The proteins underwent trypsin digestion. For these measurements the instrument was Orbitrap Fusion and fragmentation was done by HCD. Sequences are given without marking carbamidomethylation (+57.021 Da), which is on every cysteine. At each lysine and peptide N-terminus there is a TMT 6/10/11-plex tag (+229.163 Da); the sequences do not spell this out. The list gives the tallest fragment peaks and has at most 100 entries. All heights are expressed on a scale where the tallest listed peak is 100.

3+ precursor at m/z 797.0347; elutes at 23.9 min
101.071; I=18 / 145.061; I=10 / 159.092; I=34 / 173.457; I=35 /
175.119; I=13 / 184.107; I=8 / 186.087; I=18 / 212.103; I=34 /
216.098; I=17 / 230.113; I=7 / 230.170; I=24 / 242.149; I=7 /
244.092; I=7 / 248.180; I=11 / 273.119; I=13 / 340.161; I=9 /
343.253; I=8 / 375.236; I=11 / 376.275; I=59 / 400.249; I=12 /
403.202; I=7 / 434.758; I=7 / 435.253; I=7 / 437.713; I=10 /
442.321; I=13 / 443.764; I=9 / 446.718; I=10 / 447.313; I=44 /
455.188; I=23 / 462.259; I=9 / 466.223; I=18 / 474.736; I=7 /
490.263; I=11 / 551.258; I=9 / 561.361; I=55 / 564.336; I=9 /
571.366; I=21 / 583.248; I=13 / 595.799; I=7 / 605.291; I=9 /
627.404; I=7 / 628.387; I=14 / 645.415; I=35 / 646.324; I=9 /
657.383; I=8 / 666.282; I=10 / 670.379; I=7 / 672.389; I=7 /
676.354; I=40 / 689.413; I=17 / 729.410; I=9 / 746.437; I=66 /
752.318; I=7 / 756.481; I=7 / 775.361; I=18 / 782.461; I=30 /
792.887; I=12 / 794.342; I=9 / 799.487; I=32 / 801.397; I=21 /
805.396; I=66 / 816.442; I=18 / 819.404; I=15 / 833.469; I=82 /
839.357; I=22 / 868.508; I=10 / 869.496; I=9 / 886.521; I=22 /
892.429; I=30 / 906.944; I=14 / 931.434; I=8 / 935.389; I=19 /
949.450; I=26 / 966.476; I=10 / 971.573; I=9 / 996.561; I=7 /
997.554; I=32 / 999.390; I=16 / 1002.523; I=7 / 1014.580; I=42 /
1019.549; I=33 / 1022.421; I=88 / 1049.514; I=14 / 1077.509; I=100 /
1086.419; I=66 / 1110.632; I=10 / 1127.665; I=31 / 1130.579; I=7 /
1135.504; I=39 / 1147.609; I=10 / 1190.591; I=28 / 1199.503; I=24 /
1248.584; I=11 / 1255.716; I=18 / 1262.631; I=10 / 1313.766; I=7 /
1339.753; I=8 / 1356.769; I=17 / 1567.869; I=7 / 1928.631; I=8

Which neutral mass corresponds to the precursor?
Subtract 1.00728 from the m/z and multiply the result by 3: 2388.082 Da.

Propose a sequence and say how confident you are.
MTVDESGQLISCSM[Oxidation]DDTVR (0.99)

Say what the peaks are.
b8	1077.509
y9-CH4SO	1022.421
b5	805.396
y9	1086.419
b4	676.354
y10-CH4SO	1135.504
b6	892.429
b9	1190.591
b7	949.450
intact tag	230.170
y10	1199.503
y7	839.357
y8-CH4SO	935.389
y7-CH4SO	775.361
Q immonium	101.071
y8	999.390
a8	1049.514
int. SGQ	273.119
y1	175.119
y3	375.236
y11-CH4SO	1248.584
y4	490.263
b2	462.259
y5	605.291
b7-H2O	931.434
y6	752.318

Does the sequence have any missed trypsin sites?
No site was missed.